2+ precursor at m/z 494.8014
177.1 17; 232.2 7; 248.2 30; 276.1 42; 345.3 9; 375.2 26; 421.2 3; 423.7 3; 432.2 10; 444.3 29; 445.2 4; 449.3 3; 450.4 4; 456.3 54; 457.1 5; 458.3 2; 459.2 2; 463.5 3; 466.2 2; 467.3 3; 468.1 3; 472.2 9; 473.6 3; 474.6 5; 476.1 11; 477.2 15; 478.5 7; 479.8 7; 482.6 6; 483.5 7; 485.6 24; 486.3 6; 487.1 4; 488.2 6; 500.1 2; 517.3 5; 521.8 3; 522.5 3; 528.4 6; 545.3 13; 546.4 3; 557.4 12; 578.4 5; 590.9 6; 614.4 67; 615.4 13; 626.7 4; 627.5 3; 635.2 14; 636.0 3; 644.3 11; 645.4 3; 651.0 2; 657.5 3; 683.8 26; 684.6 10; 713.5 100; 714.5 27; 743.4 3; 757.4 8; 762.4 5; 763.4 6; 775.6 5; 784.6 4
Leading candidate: FQLKPLSR
How sure: moderate
Peak annotations: 375.2 y3, 472.2 y4, 713.5 y6, 276.1 b2, 517.3 b4, 614.4 b5, 248.2 a2, 485.6 precursor-H2O^2, 615.4 b5+i, 714.5 y6+i

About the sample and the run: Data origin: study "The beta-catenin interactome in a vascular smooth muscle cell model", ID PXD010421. Derived from Rattus norvegicus. Recorded for this sample: strain: A10 (ATCC CRL-1476); material: aortic vascular smooth muscle cells; medium: high glucose DMEM with 10% fetal bovine serum; treatment: anti-beta-catenin antibody pull-down; extract: immunoprecipitate eluate. Cleavage enzyme: trypsin. These are CID spectra acquired on LTQ Orbitrap Elite. MS2 resolution: low (0.5 m/z tolerance).